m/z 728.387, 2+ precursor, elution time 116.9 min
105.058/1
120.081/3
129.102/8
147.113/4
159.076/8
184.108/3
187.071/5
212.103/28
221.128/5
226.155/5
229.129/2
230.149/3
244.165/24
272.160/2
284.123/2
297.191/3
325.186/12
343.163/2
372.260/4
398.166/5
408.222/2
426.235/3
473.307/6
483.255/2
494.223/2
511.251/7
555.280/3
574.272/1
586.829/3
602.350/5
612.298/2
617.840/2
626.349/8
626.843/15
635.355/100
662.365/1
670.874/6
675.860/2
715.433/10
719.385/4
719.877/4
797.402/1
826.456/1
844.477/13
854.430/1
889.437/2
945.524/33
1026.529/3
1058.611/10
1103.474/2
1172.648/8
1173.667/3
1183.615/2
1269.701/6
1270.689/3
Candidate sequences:
* DAPNLTELETKPK, 0.99
Chemical formula: C63H106N16O23; Backbone bonds with an ion: 12 of 12; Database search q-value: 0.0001; Neutral mass: 1454.759 Da
Marked peaks: 129.102 -> y1-H2O, 147.113 -> y1, 159.076 -> a2, 184.108 -> int PN-CO, 187.071 -> b2, 212.103 -> int PN, 226.155 -> y2-H2O, 230.149 -> int TK, 244.165 -> y2, 284.123 -> b3, 325.186 -> int PNL, 372.260 -> y3, 398.166 -> b4, 426.235 -> int PNLT, 473.307 -> y4, 483.255 -> a5, 494.223 -> b5-NH3, 511.251 -> b5, 555.280 -> int PNLTE, 586.829 -> y10++, 602.350 -> y5, 612.298 -> b6, 626.349 -> y11-H2O++, 626.843 -> y11-NH3++, 635.355 -> y11++, 662.365 -> y12-NH3++, 670.874 -> y12++, 715.433 -> y6, 719.385 -> parent-H2O++, 719.877 -> parent-NH3++, 844.477 -> y7, 854.430 -> b8, 945.524 -> y8, 1058.611 -> y9, 1172.648 -> y10, 1269.701 -> y11

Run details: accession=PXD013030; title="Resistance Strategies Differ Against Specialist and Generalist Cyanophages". Sample details: organism: Synechococcus; treatment: cyanophage infection. Proteins were digested with trypsin. The measurements used Q Exactive as the mass spectrometer and HCD for fragmentation.